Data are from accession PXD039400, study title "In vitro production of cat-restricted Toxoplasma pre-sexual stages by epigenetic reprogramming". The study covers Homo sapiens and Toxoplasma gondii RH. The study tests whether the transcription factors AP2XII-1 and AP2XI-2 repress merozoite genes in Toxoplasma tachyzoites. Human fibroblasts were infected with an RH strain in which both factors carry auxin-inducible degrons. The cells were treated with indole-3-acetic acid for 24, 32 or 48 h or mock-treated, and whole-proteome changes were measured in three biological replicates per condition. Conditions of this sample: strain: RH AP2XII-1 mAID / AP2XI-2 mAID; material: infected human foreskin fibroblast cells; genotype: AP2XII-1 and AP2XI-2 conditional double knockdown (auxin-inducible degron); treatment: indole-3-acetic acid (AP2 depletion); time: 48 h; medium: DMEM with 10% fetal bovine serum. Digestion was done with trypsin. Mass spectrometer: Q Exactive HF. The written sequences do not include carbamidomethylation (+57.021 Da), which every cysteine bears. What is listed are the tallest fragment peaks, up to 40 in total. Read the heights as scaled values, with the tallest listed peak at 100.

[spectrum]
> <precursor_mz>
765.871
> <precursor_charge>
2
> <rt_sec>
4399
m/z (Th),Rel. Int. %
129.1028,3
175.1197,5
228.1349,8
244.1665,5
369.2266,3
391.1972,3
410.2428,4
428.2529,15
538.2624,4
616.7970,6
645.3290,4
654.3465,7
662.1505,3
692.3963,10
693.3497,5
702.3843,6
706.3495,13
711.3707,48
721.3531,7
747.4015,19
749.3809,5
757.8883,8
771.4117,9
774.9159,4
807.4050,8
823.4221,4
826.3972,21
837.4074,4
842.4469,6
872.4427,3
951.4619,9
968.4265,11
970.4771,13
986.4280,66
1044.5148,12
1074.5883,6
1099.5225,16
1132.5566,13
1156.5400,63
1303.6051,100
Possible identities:
* VQFGICDGPEPSPK (secure)
Modified residues: only the fixed ones
Elemental formula: C67H103N17O22S
Theoretical neutral mass: 1529.7184 Da
Bonds covered: 9 of 13
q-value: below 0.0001
Residues whose order the peaks leave open: V1-Q2, P9-E10, P11-S12, P13-K14
Peak labels: y1-H2O at 129.1028, b2 at 228.1349, y2 at 244.1665, y4-H2O at 410.2428, y4 at 428.2529, y6 at 654.3465, y7 at 711.3707, y8 at 826.3972, y9-H2O at 968.4265, y9 at 986.4280, y10 at 1099.5225, y11 at 1156.5400, y12 at 1303.6051